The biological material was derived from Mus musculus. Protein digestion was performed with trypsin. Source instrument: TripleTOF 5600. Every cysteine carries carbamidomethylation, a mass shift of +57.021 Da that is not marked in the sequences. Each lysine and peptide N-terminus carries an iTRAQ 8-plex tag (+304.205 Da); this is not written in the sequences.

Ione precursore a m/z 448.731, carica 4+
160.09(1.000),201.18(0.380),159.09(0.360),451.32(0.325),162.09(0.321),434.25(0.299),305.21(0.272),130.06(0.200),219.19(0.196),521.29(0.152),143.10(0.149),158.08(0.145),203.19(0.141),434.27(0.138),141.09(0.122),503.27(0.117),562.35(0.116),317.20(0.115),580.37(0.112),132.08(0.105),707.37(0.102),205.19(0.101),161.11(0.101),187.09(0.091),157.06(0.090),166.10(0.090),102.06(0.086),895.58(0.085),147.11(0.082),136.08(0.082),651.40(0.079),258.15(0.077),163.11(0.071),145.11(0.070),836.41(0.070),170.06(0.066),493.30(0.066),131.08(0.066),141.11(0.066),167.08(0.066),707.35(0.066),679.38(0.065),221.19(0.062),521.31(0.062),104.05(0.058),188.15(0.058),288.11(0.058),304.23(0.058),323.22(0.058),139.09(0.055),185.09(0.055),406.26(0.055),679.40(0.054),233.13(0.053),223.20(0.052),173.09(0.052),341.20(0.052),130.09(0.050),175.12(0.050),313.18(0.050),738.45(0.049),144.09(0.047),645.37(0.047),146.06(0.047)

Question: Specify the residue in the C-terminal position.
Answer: The residue is lysine (K).

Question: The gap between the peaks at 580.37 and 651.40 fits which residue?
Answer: A residue mass of 71.04, that of alanine (A), matches the observed gap of 71.03.

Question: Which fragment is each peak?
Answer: 102.06: imm(E), 104.05: imm(M), 159.09: imm(W), 317.20: y3-H2O²⁺, 406.26: a1, 434.25: b1, 451.32: y1, 521.29: b2, 562.35: y2-H2O, 580.37: y2, 651.40: y3, 679.38: a3, 707.37: b3, 836.41: b4

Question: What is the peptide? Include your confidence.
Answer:
1. ESWEMSSAEK: 99%

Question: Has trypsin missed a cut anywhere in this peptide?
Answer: No missed cleavages.

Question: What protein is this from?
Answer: Peptidyl-prolyl cis-trans isomerase FKBP4 (Fkbp4, P30416), residues 257 to 266.

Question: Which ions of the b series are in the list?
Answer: b1, b2, b3 and b4.

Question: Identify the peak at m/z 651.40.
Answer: m/z 651.40: y3, the last 3 residues (AEK), charge 1+.